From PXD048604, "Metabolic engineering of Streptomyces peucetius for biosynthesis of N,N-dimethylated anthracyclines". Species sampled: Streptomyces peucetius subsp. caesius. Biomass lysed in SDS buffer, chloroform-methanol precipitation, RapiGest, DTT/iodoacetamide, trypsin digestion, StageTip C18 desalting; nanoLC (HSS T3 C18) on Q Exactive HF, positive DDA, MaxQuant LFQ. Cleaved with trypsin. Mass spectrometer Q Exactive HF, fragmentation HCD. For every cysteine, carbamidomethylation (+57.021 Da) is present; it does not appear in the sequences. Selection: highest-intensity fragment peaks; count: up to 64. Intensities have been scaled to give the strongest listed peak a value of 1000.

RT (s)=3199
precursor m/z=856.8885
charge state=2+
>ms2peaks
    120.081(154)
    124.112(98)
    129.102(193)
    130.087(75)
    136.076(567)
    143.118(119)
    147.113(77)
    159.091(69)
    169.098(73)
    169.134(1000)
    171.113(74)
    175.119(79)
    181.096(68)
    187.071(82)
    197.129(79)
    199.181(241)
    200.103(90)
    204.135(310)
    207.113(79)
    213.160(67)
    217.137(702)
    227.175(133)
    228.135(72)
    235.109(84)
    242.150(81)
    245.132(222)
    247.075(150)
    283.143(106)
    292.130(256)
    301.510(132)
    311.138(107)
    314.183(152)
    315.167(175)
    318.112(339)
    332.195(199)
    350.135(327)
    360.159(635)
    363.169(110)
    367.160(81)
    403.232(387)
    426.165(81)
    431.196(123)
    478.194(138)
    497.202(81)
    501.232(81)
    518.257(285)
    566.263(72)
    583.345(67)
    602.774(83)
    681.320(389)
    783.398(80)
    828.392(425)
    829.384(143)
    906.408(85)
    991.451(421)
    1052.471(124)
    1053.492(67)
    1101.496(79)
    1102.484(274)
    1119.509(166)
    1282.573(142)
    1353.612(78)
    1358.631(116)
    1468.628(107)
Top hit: LMDAYQYFYDAQGK (99%)
Mods: none | Chemical formula: C79H109N17O24S | Monoisotopic mass: 1711.7552 Da | Error: +4.2 ppm | Matched intensity: 72% | Residues the ladder does not order: L1-M2
Ions assigned: 120.081: immonium F, 129.102: y1-H2O, 130.087: y1-NH3, 136.076: immonium Y, 147.113: y1, 187.071: internal DA, 200.103: internal AQ, 204.135: y2, 207.113: internal AY-CO, 217.137: a2, 235.109: internal AY, 245.132: b2, 247.075: internal MD, 283.143: internal YF-CO, 292.130: internal YQ, 311.138: internal YF, 314.183: y3-H2O, 315.167: y3-NH3, 318.112: internal MDA, 332.195: y3, 350.135: internal DAY, 360.159: b3, 363.169: internal AYQ, 403.232: y4, 426.165: internal FYD, 431.196: b4, 478.194: internal DAYQ, 497.202: internal FYDA, 501.232: y5-NH3, 518.257: y5, 681.320: y6, 828.392: y7, 991.451: y8, 1101.496: y9-H2O, 1102.484: y9-NH3, 1119.509: y9, 1282.573: y10, 1353.612: y11, 1468.628: y12